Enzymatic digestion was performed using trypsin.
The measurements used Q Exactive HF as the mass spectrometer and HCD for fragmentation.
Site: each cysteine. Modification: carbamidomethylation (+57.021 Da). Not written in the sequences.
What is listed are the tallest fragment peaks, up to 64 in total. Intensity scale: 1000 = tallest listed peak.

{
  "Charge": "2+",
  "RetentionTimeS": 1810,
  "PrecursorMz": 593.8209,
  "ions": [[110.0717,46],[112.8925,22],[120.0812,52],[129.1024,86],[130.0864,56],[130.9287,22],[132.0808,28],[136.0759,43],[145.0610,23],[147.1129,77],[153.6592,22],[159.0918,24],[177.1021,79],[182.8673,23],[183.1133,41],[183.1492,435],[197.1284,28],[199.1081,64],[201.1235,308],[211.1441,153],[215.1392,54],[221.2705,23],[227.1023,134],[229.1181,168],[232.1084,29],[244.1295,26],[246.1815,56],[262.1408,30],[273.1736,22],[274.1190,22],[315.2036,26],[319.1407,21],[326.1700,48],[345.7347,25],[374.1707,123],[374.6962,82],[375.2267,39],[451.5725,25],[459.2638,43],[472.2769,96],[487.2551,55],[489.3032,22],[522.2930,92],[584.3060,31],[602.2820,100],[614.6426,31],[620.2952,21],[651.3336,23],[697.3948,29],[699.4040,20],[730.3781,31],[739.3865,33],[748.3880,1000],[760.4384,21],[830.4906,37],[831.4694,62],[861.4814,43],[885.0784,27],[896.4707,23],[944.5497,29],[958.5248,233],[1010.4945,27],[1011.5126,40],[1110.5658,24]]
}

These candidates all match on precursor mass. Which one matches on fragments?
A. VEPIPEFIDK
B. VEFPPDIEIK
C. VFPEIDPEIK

A, VEPIPEFIDK. Matches among the b and y ions: 11 for A, 3 for B and 1 for C.

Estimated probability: 0.99
Interpreted peaks: F immonium = 120.0812; y1-H2O = 129.1024; y1-NH3 = 130.0864; y1 = 147.1129; internal-PI-CO = 183.1492; internal-EP-CO = 199.1081; a2 = 201.1235; internal-PI = 211.1441; internal-EP = 227.1023; b2 = 229.1181; y2-H2O = 244.1295; y2 = 262.1408; b3 = 326.1700; internal-PEF = 374.1707; y6++ = 374.6962; y3 = 375.2267; internal-IPEF = 487.2551; y4 = 522.2930; internal-PIPEF = 584.3060; internal-PEFID = 602.2820; y5 = 651.3336; internal-PIPEFI = 697.3948; y6-H2O = 730.3781; y6 = 748.3880; y7 = 861.4814; y8 = 958.5248